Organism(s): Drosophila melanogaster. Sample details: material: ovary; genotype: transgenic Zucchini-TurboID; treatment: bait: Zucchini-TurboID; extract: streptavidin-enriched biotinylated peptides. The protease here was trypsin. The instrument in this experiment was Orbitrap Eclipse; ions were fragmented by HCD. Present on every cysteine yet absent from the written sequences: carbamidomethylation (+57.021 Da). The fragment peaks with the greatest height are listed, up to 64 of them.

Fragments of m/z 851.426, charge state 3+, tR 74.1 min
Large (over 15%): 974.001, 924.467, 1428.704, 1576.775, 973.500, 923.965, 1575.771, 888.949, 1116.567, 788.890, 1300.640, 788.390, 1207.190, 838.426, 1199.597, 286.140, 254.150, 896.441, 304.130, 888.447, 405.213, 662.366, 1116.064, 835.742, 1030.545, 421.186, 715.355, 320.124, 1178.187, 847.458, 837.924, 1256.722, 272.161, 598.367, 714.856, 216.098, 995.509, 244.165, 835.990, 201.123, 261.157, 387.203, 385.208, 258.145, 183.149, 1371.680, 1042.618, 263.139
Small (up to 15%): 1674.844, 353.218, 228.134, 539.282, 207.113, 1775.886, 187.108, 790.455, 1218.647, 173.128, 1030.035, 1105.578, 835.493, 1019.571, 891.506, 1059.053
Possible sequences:
  SSFN[Deamidated]GIVATVFGATGFVGRYVCNK - 80%
Neutral mass: 2551.256 Da
Assignments:
ion	m/z
int. VAT-H2O	254.150
y2	261.157
int. VAT	272.161
int. N[Deamidated]GI	286.140
b3-H2O	304.130
int. FN[Deamidated]G	320.124
int. N[Deamidated]GIV	385.208
int. TVFG	405.213
y3	421.186
y13++	714.856
y13++ 13C	715.355
y14++	788.390
y14++ 13C	788.890
y15++	837.924
y15++ 13C	838.426
y16++	888.447
y16++ 13C	888.949
y7	896.441
y17++	923.965
y17++ 13C	924.467
y18++	973.500
y18++ 13C	974.001
y8	995.509
y19++	1030.035
y19++ 13C	1030.545
y21++	1116.064
y21++ 13C	1116.567
y10	1199.597
y11	1300.640
y12	1371.680
y13	1428.704
y14	1575.771
y14 13C	1576.775
y15	1674.844
y16	1775.886